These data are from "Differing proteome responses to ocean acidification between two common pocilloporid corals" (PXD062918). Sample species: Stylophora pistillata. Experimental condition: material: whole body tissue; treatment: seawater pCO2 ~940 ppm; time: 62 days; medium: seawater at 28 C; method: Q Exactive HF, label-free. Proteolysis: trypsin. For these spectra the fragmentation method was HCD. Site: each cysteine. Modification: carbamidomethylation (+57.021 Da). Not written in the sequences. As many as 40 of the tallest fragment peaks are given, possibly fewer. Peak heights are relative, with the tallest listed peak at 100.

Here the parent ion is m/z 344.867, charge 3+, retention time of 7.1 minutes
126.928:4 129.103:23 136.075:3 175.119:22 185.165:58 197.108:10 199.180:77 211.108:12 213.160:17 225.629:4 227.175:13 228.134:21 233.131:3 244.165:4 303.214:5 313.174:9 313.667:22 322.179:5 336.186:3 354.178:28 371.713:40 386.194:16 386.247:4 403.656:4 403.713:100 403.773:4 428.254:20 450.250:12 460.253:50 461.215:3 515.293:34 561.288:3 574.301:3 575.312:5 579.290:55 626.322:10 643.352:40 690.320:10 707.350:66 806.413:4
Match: LLVQEM(+15.99)KR (0.99)
Modifications: oxidation on M6
Molecular formula: C44H81N13O13S
Calculated mass: 1031.5798 Da
Explained intensity: 82%
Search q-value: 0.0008
Source protein: Costars family protein ABRACL (Abracl, A0A2B4RN04)
Residues: 9-16
Observed mass: 1031.579 Da
Stretches of unproven order: none
Fragment ions: 175.12 y1, 185.17 LV-CO internal, 199.18 a2, 213.16 LV internal, 225.63 y3(2+), 227.18 b2, 228.13 VQ internal, 303.21 y2, 322.18 y5-CH4SO(2+), 354.18 y5(2+), 371.71 y6-CH4SO(2+), 403.71 y6(2+), 428.25 y7-CH4SO(2+), 450.25 y3, 460.25 y7(2+), 515.29 y4-CH4SO, 579.29 y4, 643.35 y5-CH4SO, 690.32 y5-NH3, 707.35 y5, 806.41 y6